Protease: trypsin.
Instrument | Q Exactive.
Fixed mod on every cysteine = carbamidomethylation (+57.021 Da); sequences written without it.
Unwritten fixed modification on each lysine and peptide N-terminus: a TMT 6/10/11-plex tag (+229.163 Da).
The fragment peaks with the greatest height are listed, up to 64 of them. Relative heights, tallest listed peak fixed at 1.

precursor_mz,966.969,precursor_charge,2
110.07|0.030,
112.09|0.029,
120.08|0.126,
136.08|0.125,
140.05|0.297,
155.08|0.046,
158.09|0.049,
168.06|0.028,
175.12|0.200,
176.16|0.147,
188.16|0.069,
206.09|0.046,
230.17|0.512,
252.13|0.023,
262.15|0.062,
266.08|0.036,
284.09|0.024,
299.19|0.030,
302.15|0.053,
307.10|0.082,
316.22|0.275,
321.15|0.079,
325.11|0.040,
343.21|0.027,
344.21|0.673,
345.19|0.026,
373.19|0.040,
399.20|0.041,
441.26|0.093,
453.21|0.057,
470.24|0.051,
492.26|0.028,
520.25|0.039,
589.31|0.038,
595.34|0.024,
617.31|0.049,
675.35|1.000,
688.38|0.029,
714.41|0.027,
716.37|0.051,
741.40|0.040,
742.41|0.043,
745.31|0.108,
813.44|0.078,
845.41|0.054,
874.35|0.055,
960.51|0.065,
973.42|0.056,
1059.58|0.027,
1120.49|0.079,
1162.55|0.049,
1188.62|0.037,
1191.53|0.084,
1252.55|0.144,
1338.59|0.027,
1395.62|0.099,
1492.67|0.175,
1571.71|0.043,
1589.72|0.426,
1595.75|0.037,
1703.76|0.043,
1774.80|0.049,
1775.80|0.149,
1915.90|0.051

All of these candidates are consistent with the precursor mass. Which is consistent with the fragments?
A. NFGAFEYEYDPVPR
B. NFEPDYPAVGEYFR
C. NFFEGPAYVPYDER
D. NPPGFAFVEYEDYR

Option D.

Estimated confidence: almost certain, 99%
Peak labels: 112.09: imm R-NH3, 120.08: imm F, 136.08: imm Y, 155.08: int. PG, 158.09: y_1-NH3, 175.12: y_1, 230.17: cleaved tag, 252.13: int. PPG, 302.15: int. PGF, 316.22: a_1, 321.15: y_2-NH3, 344.21: b_1, 373.19: int. PGFA, 399.20: int. PPGF, 441.26: b_2, 453.21: y_3, 470.24: int. PPGFA, 520.25: int. PGFAF, 595.34: b_4, 617.31: int. PPGFAF, 714.41: a_5, 742.41: b_5, 745.31: y_5, 813.44: b_6, 874.35: y_6, 960.51: b_7, 973.42: y_7, 1059.58: b_8, 1120.49: y_8, 1188.62: b_9, 1191.53: y_9, 1338.59: y_10, 1395.62: y_11, 1492.67: y_12, 1571.71: y_13-H2O, 1589.72: y_13, 1595.75: b_12